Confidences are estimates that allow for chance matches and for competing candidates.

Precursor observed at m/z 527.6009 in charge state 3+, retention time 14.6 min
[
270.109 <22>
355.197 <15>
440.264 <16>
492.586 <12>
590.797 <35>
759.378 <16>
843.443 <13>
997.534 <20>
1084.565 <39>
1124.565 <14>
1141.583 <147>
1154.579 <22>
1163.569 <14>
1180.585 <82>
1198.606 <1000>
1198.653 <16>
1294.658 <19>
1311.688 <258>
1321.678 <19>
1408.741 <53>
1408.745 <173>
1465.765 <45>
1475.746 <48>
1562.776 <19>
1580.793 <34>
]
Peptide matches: {"DGPIGGSHTYRPPAR": "likely, 75%", "DGPLGGSHTYRPPAR": "unlikely, 20%"}
These differ only by I and L, which have the same mass.
Measured neutral mass: 1579.781 Da
Peak labels, taking the likeliest candidate:
- 1198.61: y(11)
- 1311.69: y(12)
- 1408.75: y(13)
- 1141.58: y(10)
- 1180.59: y(11)-H2O
- 1465.77: y(14)
- 1084.57: y(9)
- 590.80: y(11)-H2O++
- 1580.79: precursor
- 270.11: b(3)
- 997.53: y(8)
- 1294.66: y(12)-NH3
- 440.26: y(4)
- 1124.57: y(10)-NH3
- 843.44: y(7)-NH3

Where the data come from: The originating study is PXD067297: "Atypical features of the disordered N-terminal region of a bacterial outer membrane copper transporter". Sample: Caulobacter vibrioides NA1000. Recorded for this sample: strain: NA1000; medium: PYE. The enzyme used for digestion was trypsin. Run on timsTOF Pro.